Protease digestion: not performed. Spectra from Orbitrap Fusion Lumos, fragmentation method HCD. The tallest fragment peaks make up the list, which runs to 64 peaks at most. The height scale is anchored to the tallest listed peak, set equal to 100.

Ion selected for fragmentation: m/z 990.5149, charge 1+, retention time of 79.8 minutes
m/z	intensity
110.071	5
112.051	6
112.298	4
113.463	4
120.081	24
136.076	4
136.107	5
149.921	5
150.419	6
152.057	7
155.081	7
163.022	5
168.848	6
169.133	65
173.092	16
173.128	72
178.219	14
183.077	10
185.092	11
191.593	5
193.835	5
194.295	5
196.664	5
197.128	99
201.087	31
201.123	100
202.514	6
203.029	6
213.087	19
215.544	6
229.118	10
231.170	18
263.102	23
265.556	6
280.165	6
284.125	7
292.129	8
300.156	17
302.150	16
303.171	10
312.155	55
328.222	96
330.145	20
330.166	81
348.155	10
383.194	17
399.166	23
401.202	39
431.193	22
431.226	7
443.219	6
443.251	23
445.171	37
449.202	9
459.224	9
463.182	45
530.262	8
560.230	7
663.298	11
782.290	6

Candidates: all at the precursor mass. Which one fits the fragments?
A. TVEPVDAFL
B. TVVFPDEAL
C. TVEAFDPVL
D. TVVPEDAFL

TVEAFDPVL, labeled C. Matched ions (b and y): 2 for A, 1 for B, 7 for C and 1 for D.

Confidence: confident
What each peak is:
231.17	y(2) +VL
328.22	y(3) +P
443.25	y(4) +D
201.12	b(2) +TV
330.17	b(3) +E
401.20	b(4) +A
663.30	b(6) +FD
383.19	b(4)-H2O
530.26	b(5)-H2O
173.13	a(2)
169.13	PV-CO internal
173.09	EA-CO internal
183.08	EA-H2O internal
185.09	DP-CO internal
197.13	PV internal
201.09	EA internal
213.09	DP internal
229.12	VE internal
263.10	FD internal
300.16	VEA internal
312.16	DPV internal
330.15	EAF-H2O internal
348.16	EAF internal
431.19	AFDP internal
459.22	FDPV internal
463.18	EAFD internal
120.08	Imm-F